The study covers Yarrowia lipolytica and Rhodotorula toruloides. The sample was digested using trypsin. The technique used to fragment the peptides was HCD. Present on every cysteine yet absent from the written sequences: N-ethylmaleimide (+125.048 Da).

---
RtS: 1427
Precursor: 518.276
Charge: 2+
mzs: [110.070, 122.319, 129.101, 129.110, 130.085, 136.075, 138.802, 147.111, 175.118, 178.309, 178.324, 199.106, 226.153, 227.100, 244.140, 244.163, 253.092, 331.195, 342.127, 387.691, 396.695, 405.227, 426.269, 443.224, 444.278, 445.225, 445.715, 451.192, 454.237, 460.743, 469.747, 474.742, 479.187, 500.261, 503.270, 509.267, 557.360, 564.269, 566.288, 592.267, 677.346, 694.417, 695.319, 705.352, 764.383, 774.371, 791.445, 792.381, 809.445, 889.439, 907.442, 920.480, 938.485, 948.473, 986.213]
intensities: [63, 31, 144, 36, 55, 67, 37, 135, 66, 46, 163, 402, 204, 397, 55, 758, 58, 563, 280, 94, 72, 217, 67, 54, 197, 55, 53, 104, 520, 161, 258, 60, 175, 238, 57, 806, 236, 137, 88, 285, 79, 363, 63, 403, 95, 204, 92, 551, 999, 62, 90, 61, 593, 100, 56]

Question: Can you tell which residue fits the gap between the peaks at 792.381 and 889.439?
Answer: Observed difference: 97.058. Matching residue: proline (P). Residue mass: 97.053.

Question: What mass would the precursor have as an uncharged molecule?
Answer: It is 1034.537 Da, since (m/z − 1.00728) × 2 gives that value.

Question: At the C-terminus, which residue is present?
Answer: Lysine, written K.

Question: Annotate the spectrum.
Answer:
147.111 → y1
244.163 → y2
331.195 → y3
444.278 → y4
557.360 → y5
694.417 → y6
809.445 → y7
405.227 → y7++
938.485 → y8
469.747 → y8++
227.100 → b2
342.127 → b3
479.187 → b4
592.267 → b5
705.352 → b6
792.381 → b7
396.695 → b7++
889.439 → b8
445.225 → b8++
129.101 → y1-H2O
130.085 → y1-NH3
226.153 → y2-H2O
426.269 → y4-H2O
920.480 → y8-H2O
460.743 → y8-H2O++
774.371 → b7-H2O
387.691 → b7-H2O++
199.106 → a2
451.192 → a4
564.269 → a5
764.383 → a7
509.267 → p-H2O++
253.092 → internal DH
110.070 → imm H

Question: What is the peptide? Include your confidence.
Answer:
1. PEDHLLSPK (85%)
2. PEDHILSPK (10%)
Leucine and isoleucine cannot be told apart here.

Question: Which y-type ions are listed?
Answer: y1, y2, y3, y4, y5, y6, y7 and y8.